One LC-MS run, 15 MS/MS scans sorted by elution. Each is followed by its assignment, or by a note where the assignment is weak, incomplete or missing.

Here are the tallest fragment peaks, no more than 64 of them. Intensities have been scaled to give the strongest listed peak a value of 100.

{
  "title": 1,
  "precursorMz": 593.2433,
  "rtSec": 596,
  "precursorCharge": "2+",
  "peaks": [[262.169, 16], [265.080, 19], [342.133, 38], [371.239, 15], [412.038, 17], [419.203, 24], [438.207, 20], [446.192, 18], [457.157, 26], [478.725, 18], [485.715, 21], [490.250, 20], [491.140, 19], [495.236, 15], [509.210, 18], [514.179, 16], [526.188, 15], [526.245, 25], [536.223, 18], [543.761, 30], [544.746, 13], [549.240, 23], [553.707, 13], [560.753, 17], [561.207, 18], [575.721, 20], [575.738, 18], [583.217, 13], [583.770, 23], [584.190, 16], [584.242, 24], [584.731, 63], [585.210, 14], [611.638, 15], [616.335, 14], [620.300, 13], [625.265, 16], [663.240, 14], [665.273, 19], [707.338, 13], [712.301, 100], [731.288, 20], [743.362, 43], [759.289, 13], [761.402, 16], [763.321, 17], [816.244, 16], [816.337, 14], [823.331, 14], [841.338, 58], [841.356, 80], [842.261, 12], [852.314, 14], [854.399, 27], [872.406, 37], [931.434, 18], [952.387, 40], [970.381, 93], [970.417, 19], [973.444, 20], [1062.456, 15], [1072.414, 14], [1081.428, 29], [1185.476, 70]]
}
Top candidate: NTEESSS(+79.97)PVR, 80%; or NTEESS(+79.97)SPVR, 15%
Fragment assignments (best match):
m/z 371.239: y3
m/z 625.265: y5
m/z 712.301: y6
m/z 841.338: y7
m/z 970.381: y8
m/z 536.223: y9²⁺
m/z 561.207: b5
m/z 743.362: y7-H3PO4
m/z 823.331: y7-H2O
m/z 872.406: y8-H3PO4
m/z 952.387: y8-H2O
m/z 973.444: y9-H3PO4
m/z 457.157: b4-NH3
m/z 584.242: precursor-H2O²⁺
m/z 584.731: precursor-NH3²⁺
m/z 1185.476: precursor

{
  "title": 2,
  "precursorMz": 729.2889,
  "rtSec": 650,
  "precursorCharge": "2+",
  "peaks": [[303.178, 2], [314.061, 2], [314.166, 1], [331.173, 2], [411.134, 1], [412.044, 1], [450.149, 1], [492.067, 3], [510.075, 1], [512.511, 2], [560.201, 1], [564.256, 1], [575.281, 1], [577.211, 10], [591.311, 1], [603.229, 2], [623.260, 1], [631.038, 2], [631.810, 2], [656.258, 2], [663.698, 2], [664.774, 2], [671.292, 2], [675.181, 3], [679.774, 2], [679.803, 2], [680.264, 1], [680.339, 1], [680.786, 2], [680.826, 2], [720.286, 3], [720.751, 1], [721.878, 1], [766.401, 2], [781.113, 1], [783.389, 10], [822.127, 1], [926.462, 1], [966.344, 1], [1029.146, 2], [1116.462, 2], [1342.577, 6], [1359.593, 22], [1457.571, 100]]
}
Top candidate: RSS(+79.97)PS(+79.97)PPPSEEK, 80%; or RS(+79.97)SPS(+79.97)PPPSEEK, 10%
Fragment assignments (best match):
m/z 783.389: y7
m/z 411.134: b3
m/z 675.181: b5
m/z 966.344: b8
m/z 1116.462: y10-H3PO4
m/z 577.211: b5-H3PO4
m/z 720.286: precursor-H2O²⁺
m/z 1457.571: precursor

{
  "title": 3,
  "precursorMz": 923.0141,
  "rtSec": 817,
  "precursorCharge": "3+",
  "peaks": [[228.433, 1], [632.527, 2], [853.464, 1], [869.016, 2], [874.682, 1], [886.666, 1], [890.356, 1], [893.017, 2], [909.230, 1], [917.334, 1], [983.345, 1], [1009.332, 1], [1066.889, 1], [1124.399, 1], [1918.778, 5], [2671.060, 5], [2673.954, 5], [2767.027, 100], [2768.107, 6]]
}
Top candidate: Y(+79.97)VTKPNSDDEDDGDEKEDDEEDK, 35%; or YVTKPNS(+79.97)DDEDDGDEKEDDEEDK, 15%; or YVT(+79.97)KPNSDDEDDGDEKEDDEEDK, 5%; or other, 45%
Fragment assignments (best match):
m/z 1066.889: b18²⁺
m/z 1124.399: b19²⁺
m/z 890.356: precursor-H3PO4³⁺
m/z 917.334: precursor-NH3³⁺
m/z 2767.027: precursor

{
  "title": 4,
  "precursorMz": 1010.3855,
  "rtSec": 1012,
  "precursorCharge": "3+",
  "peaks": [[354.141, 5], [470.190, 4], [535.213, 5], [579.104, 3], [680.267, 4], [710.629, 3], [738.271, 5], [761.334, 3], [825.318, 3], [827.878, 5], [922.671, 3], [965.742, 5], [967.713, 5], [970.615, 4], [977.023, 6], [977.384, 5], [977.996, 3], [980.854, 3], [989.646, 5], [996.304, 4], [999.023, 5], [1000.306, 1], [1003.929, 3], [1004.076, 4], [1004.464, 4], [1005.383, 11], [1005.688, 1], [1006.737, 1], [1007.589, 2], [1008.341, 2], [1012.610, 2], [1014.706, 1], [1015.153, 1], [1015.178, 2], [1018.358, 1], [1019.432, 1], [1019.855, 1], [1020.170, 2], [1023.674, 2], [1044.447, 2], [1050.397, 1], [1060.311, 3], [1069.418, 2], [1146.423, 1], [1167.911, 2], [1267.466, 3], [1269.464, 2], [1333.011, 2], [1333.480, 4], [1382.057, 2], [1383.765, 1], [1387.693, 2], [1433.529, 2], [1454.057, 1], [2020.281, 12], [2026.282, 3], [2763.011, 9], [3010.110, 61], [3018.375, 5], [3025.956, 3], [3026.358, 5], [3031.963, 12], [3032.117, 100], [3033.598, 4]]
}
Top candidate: EHEEGRDSEEGPRC(+57.02)GSS(+79.97)EDLHDS(+79.97)VR, 25%; or EHEEGRDSEEGPRC(+57.02)GS(+79.97)SEDLHDS(+79.97)VR, 25%; or EHEEGRDSEEGPRC(+57.02)GS(+79.97)S(+79.97)EDLHDSVR, 5%; or other, 45%
Fragment assignments (best match):
m/z 980.854: y16²⁺
m/z 1146.423: y19²⁺
m/z 2763.011: y23
m/z 1069.418: b9
m/z 535.213: b9²⁺
m/z 1333.011: y23-H3PO4²⁺

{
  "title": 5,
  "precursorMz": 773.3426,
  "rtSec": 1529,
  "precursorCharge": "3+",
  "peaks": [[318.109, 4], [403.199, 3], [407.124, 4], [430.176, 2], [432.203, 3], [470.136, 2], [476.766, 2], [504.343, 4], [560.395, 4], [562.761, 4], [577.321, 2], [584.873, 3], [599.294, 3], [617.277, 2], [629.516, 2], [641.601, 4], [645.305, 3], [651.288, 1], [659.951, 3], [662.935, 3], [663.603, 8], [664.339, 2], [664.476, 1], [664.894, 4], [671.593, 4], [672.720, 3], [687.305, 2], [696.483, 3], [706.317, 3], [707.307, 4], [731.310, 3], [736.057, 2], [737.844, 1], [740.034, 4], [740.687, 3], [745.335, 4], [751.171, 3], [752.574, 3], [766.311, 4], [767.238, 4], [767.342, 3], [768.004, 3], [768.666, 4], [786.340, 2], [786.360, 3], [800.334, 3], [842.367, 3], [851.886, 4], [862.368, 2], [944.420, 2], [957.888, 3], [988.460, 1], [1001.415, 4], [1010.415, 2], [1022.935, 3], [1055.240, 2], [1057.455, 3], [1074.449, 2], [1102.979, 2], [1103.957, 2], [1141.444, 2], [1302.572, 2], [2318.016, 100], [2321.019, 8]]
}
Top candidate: LGEMWNNTAADDKQPY(+79.97)EKK, 90%
Monoisotopic mass: 2317.0086 Da | Precursor error: -1.1 ppm | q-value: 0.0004
Fragment assignments:
m/z 651.288: y10²⁺
m/z 944.420: y15²⁺
m/z 1074.449: y17²⁺
m/z 1102.979: y18²⁺
m/z 617.277: b5
m/z 731.310: b6
m/z 957.888: b16²⁺
m/z 842.367: y14-H2O²⁺
m/z 1001.415: y16-NH3²⁺
m/z 740.687: precursor-H3PO4³⁺
m/z 767.342: precursor-H2O³⁺
m/z 2318.016: precursor

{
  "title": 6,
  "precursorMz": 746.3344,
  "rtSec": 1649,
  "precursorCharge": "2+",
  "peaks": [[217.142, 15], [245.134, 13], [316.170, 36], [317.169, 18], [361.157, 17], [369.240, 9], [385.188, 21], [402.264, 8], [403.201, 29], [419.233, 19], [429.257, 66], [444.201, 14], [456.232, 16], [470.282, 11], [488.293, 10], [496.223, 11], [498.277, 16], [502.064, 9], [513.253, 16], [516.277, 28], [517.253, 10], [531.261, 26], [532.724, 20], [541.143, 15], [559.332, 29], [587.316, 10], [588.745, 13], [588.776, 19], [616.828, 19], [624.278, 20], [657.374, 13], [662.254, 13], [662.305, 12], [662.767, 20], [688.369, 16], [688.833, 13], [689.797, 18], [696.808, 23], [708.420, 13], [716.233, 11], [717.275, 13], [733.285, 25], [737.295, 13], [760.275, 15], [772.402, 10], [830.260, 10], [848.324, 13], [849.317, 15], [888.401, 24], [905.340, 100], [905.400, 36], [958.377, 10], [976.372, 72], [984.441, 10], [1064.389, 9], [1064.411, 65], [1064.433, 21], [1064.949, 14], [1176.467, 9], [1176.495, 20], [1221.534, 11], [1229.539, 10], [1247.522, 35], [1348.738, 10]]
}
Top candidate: IMAISAGDAY(+79.97)ASNK, 99%
Monoisotopic mass: 1490.6476 Da | Precursor error: +4.4 ppm | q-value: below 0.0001
Fragment assignments:
m/z 662.254: y5
m/z 733.285: y6
m/z 848.324: y7
m/z 905.340: y8
m/z 976.372: y9
m/z 1176.495: y11
m/z 588.745: y11²⁺
m/z 1247.522: y12
m/z 624.278: y12²⁺
m/z 689.797: y13²⁺
m/z 245.134: b2
m/z 316.170: b3
m/z 429.257: b4
m/z 516.277: b5
m/z 587.316: b6
m/z 958.377: y9-H2O
m/z 1229.539: y12-H2O
m/z 498.277: b5-H2O
m/z 488.293: a5
m/z 403.201: int(MAIS)

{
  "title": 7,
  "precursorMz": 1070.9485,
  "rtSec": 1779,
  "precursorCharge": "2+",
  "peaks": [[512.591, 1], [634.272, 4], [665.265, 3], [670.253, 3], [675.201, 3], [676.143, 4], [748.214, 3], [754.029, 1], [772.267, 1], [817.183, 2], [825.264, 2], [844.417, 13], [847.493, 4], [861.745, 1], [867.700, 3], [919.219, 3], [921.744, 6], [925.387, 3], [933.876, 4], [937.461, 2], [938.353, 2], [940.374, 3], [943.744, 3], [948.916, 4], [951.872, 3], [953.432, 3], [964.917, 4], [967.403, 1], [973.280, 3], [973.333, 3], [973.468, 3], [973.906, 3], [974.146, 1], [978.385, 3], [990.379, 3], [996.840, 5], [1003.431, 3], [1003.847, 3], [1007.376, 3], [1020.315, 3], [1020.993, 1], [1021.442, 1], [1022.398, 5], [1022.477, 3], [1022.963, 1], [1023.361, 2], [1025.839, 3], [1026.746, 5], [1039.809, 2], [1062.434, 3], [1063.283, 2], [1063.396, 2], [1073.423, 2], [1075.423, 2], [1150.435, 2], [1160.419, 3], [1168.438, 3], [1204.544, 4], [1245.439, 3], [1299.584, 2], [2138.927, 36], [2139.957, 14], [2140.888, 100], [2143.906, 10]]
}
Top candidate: IEDS(+79.97)GENLETEPLESQDR, 80%; or IEDSGENLET(+79.97)EPLESQDR, 5%
Fragment assignments (best match):
m/z 634.272: y5
m/z 844.417: y7
m/z 973.468: y8
m/z 825.264: b7
m/z 938.353: b8
m/z 1168.438: b10
m/z 1299.584: y11-NH3
m/z 1150.435: b10-H2O
m/z 1062.434: precursor-NH3²⁺
m/z 2140.888: precursor

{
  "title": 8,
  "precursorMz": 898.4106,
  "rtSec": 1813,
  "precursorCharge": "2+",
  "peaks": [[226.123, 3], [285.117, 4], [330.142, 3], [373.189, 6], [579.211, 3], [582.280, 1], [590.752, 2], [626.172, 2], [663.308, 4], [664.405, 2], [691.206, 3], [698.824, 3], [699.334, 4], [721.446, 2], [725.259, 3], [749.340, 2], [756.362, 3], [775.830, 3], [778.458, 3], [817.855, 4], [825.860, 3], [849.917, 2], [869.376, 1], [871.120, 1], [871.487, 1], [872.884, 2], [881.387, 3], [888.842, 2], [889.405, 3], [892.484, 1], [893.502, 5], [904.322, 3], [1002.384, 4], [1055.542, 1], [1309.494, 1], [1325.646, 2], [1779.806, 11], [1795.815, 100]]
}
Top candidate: AQSNPY(+79.97)YNGPHLNLK, 50%; or AQSNPYY(+79.97)NGPHLNLK, 30%; or AQS(+79.97)NPYYNGPHLNLK, 5%
Fragment assignments (best match):
m/z 721.446: y6
m/z 778.458: y7
m/z 892.484: y8
m/z 904.322: b7
m/z 1309.494: b11
m/z 889.405: precursor-H2O²⁺
m/z 1795.815: precursor

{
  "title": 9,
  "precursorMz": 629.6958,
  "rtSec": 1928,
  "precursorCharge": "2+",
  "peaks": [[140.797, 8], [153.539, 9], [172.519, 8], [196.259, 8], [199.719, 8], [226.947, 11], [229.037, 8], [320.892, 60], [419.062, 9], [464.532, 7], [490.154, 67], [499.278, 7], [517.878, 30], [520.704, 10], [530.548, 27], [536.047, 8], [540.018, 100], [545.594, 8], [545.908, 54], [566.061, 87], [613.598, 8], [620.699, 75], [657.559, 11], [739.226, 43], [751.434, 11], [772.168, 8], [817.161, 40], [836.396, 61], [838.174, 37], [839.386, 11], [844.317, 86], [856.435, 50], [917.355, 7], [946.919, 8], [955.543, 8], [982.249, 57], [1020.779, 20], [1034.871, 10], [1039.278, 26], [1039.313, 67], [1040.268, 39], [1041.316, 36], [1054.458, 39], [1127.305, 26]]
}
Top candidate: C(+57.02)TFSS(+79.97)PAQNS(+79.97), 40%; or C(+57.02)TFS(+79.97)SPAQNS(+79.97), 10%; or C(+57.02)TFS(+79.97)S(+79.97)PAQNS, 5%; or other, 45%
Fragment assignments (best match):
m/z 620.699: precursor-H2O²⁺

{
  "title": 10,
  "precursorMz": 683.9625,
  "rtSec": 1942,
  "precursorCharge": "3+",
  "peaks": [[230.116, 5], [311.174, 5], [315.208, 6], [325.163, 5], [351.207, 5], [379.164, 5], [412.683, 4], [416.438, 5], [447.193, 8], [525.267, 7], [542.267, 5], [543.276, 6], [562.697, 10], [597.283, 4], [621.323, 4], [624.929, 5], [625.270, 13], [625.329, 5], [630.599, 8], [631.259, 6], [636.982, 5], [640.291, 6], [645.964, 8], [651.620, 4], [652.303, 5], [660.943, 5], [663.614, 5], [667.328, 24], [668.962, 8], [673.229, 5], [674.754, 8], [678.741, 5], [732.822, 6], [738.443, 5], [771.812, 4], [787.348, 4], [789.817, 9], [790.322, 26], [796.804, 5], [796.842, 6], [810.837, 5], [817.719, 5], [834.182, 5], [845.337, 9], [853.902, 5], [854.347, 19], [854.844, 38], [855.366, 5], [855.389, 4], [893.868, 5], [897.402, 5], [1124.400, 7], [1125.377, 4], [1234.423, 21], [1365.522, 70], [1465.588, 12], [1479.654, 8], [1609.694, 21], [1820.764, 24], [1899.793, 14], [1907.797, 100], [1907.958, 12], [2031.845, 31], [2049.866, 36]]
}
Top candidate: AASIENVLQDSS(+79.97)PEHC(+57.02)GR, 85%; or AASIENVLQDS(+79.97)SPEHC(+57.02)GR, 5%
Monoisotopic mass: 2048.8623 Da | Precursor error: +1.7 ppm
Fragment assignments (best match):
m/z 1124.400: y9
m/z 562.697: y9²⁺
m/z 1365.522: y11
m/z 789.817: y13²⁺
m/z 854.347: y14²⁺
m/z 1820.764: y15
m/z 1907.797: y16
m/z 230.116: b3
m/z 412.683: y7-H3PO4²⁺
m/z 1234.423: y10-H2O
m/z 674.754: y11-NH3²⁺
m/z 1609.694: y14-H3PO4
m/z 845.337: y14-H2O²⁺
m/z 667.328: b7-H2O
m/z 2049.866: precursor
m/z 854.844: y14²⁺ isotope

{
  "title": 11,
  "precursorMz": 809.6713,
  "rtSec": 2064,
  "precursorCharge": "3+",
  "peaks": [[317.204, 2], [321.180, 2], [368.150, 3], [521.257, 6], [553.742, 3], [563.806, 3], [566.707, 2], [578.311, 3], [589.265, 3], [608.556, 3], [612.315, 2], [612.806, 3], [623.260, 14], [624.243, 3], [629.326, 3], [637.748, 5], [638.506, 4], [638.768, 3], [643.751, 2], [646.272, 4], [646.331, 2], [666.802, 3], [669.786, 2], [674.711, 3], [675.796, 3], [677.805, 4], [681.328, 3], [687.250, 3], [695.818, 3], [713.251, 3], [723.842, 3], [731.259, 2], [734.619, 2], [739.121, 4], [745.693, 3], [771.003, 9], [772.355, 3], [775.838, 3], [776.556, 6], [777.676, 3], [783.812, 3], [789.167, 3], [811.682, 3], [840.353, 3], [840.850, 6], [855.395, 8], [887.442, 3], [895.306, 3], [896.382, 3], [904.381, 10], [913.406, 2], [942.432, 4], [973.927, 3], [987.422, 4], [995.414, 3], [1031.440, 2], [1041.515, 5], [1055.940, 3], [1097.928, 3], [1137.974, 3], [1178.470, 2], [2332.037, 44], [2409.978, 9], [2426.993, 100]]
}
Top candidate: HQDGLPY(+79.97)IDDSPSSS(+79.97)PHLSSK, 20%; or HQDGLPYIDDS(+79.97)PSSS(+79.97)PHLSSK, 10%; or other, 70%
Fragment assignments (best match):
m/z 321.180: y3
m/z 553.742: y10²⁺
m/z 995.414: y17²⁺
m/z 904.381: y8-H2O
m/z 646.272: y12-NH3²⁺
m/z 2426.993: precursor

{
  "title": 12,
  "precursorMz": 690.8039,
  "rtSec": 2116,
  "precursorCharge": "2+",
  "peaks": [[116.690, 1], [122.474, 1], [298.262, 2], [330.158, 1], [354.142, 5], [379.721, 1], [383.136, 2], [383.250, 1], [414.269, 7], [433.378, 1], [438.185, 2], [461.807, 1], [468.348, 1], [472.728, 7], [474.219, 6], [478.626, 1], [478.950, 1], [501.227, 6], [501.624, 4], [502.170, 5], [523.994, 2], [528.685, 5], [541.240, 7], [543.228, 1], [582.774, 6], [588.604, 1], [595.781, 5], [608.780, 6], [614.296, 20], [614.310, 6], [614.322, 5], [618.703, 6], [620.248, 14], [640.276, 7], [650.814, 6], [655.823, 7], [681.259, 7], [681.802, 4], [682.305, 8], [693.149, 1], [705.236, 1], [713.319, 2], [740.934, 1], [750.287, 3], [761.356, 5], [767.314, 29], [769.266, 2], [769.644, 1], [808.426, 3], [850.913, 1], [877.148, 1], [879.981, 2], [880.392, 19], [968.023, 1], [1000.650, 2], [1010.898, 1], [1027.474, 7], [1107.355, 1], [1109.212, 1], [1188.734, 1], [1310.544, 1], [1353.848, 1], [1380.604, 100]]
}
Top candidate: TDHFIFTY(+79.97)TR, 99%
Monoisotopic mass: 1379.5911 Da | Precursor error: +1.5 ppm
Fragment assignments:
m/z 620.248: y4
m/z 767.314: y5
m/z 880.392: y6
m/z 1027.474: y7
m/z 582.774: y8²⁺
m/z 640.276: y9²⁺
m/z 354.142: b3
m/z 614.296: b5
m/z 761.356: b6
m/z 502.170: y3-NH3
m/z 750.287: y5-NH3
m/z 681.802: precursor-H2O²⁺
m/z 1380.604: precursor

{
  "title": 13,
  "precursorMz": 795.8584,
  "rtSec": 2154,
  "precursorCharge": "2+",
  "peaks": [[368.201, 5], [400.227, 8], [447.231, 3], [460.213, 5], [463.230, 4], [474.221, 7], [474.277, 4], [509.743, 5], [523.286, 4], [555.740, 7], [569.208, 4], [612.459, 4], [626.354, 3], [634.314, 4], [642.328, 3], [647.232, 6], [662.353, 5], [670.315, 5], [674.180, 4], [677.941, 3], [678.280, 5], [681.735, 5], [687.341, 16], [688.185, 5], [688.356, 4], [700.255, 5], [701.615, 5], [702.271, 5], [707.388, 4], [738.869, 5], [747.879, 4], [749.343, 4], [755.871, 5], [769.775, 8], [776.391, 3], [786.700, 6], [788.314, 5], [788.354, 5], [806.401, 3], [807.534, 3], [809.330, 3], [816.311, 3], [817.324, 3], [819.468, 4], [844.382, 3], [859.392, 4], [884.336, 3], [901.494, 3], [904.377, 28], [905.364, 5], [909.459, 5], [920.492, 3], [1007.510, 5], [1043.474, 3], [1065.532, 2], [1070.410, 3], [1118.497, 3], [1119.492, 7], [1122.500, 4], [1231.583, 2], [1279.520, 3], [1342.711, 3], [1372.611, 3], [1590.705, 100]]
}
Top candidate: NSPFQIPPPSPDS(+79.97)K, 35%; or NSPFQIPPPS(+79.97)PDSK, 25%; or other, 40%
Fragment assignments (best match):
m/z 904.377: y8
m/z 687.341: b6
m/z 1065.532: b10
m/z 806.401: y8-H3PO4
m/z 1372.611: y12-NH3
m/z 670.315: b6-NH3

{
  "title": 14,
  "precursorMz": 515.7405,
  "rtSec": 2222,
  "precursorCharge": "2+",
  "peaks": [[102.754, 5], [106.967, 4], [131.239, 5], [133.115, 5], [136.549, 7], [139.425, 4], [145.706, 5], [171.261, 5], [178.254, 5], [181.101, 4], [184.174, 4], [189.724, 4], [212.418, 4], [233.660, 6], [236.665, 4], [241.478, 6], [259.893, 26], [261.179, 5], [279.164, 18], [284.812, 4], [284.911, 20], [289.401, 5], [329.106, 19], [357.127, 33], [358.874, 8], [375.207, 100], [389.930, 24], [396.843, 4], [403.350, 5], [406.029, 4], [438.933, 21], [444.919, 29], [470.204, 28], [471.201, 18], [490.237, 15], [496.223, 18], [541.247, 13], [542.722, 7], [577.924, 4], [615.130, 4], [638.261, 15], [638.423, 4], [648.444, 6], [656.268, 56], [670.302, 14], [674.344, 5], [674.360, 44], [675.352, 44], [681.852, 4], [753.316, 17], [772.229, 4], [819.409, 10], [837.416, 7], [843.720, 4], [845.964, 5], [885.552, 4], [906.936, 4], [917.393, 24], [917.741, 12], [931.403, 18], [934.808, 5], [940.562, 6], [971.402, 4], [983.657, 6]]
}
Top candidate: LY(+79.97)LADPMK, 99%
Monoisotopic mass: 1029.4606 Da | Precursor error: +5.6 ppm | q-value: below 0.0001
Fragment assignments:
m/z 375.207: y3
m/z 490.237: y4
m/z 674.360: y6
m/z 917.393: y7
m/z 357.127: b2
m/z 470.204: b3
m/z 541.247: b4
m/z 656.268: b5
m/z 753.316: b6
m/z 638.261: b5-H2O

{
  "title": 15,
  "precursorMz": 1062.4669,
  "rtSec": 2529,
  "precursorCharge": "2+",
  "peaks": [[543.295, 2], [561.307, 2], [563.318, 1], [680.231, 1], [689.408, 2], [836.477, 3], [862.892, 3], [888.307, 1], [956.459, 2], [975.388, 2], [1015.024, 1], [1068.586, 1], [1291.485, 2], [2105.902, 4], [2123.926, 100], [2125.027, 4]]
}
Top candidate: DGIDDESY(+79.97)EAIFKPVMSK, 35%; or DGIDDES(+79.97)YEAIFKPVMSK, 20%; or other, 45%
Fragment assignments (best match):
m/z 561.307: y5
m/z 689.408: y6
m/z 836.477: y7
m/z 543.295: y5-H2O
m/z 2123.926: precursor

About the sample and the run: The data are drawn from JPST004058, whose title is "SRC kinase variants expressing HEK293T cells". Sampled organism(s): Homo sapiens. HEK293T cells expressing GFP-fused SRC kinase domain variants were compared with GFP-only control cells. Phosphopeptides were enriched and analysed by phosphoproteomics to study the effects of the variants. Lysate digested with EasyPep Mini kit; phosphopeptides enriched with High-Select TiO2 kit; LC-MS/MS. Proteins were proteolysed with trypsin.